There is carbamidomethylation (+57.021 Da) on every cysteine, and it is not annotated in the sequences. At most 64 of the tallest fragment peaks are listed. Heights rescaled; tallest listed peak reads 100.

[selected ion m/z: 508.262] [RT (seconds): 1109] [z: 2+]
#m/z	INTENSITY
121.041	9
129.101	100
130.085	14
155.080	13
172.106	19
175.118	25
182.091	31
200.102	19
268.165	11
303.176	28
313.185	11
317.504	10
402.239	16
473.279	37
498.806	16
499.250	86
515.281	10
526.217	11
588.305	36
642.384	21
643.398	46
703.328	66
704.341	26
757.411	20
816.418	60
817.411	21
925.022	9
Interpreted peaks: 175.118 is y1 +R; 303.176 is y3 +AG; 402.239 is y4 +V; 473.279 is y5 +A; 588.305 is y6 +D; 703.328 is y7 +D; 816.418 is y8 +I; 200.102 is b2 +QA; 313.185 is b3 +I; 182.091 is b2-H2O; 172.106 is a2; 499.250 is precursor-H2O 2+
Leading candidate: QAIDDAVAGR
P(correct): 99%
Modified residues: none | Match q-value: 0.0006 | Order not fixed by the main ion series: Q1-A2, A8-G9

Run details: Peptides were produced with trypsin as the protease. Fragmentation by HCD; spectra measured on Orbitrap Exploris 480.